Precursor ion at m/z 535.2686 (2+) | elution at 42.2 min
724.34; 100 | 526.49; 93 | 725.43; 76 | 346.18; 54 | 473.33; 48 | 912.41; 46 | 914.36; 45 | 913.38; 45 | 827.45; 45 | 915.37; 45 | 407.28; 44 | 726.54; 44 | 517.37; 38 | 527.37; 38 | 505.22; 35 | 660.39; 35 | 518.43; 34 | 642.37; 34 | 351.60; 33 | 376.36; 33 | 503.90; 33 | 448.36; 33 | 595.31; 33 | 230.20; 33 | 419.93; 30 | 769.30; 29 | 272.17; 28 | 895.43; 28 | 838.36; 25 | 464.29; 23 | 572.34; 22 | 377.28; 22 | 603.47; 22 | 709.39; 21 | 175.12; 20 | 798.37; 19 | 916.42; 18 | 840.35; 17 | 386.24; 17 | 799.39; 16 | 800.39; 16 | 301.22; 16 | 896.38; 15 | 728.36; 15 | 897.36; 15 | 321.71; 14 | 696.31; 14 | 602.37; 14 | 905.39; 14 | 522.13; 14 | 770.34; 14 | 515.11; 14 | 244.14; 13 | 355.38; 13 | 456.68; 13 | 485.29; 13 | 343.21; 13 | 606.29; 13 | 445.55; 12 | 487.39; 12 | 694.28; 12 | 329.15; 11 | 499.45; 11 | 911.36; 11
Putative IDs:
#1 [TMT6plex]-AYMENGR [0.99]
Mods: a TMT 6/10/11-plex tag on the N-terminus | Elemental formula: C42[13C]4H73N12[15N]O14S | Mass error: +0.1 ppm | Backbone bonds with an ion: 6 of 6 | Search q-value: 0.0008 | Measured neutral mass: 1068.523 Da | Order not shown by the fragments: none
Ion assignments: 175.12 y1; 346.18 y3; 606.29 y5; 769.30 y6; 301.22 b1; 464.29 b2; 595.31 b3; 724.34 b4; 838.36 b5; 895.43 b6; 329.15 y3-NH3; 526.49 precursor-H2O 2+; 770.34 y6 isotope; 896.38 b6 isotope

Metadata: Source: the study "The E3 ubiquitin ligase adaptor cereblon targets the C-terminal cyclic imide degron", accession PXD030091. The study's record names Homo sapiens and Bos taurus. Sample details: strain: HEK293T; material: cells. Protease for the digest: trypsin. How were the spectra acquired? On Orbitrap Fusion Lumos, using CID. Fragment m/z values are accurate only to about 0.5.